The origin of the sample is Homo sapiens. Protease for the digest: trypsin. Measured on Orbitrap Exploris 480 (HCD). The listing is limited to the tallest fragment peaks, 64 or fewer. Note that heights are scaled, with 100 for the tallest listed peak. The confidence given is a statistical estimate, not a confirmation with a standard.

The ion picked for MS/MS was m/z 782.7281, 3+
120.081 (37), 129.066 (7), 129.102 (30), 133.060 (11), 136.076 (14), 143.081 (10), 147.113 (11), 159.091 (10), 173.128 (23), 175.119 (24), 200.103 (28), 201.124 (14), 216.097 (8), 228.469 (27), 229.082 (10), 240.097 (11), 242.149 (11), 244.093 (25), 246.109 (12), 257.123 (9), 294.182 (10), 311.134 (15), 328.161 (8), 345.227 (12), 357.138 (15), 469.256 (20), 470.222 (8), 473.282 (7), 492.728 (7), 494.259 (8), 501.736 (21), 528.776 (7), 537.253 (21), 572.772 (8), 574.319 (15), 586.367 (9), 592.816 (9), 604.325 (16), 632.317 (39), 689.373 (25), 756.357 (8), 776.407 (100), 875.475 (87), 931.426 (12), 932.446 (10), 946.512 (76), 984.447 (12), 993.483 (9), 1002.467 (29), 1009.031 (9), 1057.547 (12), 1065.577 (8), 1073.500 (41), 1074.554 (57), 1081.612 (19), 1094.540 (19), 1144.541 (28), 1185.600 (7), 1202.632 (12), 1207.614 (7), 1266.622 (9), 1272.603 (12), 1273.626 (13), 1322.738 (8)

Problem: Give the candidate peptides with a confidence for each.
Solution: AFLHYPDSAAAQQAVSCLQGLR
Est. probability: 99%
Also possible: n/a

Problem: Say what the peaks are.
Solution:
120.081 → imm. F
136.076 → imm. Y
143.081 → int AA
175.119 → y1
200.103 → int AQ
242.149 → int LQ
257.123 → int QQ
328.161 → int AQQ
345.227 → y3
469.256 → b4
473.282 → y4
492.728 → b9-18(2+)
501.736 → b9(2+)
537.253 → b10(2+)
572.772 → b11(2+)
586.367 → y5
592.816 → y11-18(2+)
604.325 → a5
632.317 → b5
689.373 → y6
776.407 → y7
875.475 → y8
931.426 → b8
946.512 → y9
984.447 → b9-18
1002.467 → b9
1057.547 → y10-17
1073.500 → b10
1144.541 → b11
1185.600 → y11-17
1202.632 → y11
1272.603 → b12

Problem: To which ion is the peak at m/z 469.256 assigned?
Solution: Ion b4 is the peak at m/z 469.256: the first 4 residues (AFLH), charge 1+.